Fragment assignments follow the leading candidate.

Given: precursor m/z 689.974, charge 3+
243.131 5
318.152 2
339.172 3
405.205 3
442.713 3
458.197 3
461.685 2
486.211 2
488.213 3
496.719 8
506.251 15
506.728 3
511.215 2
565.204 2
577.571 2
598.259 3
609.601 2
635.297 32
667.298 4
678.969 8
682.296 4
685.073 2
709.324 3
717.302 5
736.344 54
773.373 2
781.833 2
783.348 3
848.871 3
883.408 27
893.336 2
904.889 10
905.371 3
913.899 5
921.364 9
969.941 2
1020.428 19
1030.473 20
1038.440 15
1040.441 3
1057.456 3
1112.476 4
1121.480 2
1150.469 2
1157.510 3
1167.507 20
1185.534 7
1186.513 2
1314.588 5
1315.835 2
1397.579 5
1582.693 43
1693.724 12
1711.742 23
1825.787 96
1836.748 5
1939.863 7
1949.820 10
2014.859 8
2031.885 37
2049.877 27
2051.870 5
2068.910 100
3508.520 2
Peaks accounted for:
mz,ion
243.131,b2
318.152,y6^2
405.205,y4
461.685,b9-NH3^2
486.211,b4
506.251,y5
506.728,y9-H2O^2
511.215,b10-NH3^2
635.297,y6
717.302,b13^2
736.344,y7
781.833,b14^2
783.348,y15-NH3^2
883.408,y8
904.889,y17-NH3^2
921.364,b9-H2O
969.941,y18^2
1020.428,b10-H2O
1030.473,y9
1038.440,b10
1167.507,b11-H2O
1314.588,b12-H2O
1582.693,y15
1693.724,y16-H2O
1711.742,y16
1825.787,y17
Assignment: ELNEGGSHDVFFTETNSGK (confidence 99%)
Modifications: none
Calculated mass: 2066.9181 Da
Bond coverage: 10 of 18
Protein match: Tubulin alpha chain (PDIGIT_LOCUS4591, A0A9W4UB85)
Taxon: Periconia digitata
Precursor neutral mass: 2066.900 Da
Residues the ladder does not order: G5-V10, N16-K19

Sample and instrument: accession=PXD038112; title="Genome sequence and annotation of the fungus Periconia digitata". organism=Periconia digitata. Experimental condition: strain: Y3 (CNCM I-4278); material: mycelium. The digest was prepared with trypsin. The mass spectrometer used for acquisition was timsTOF Pro.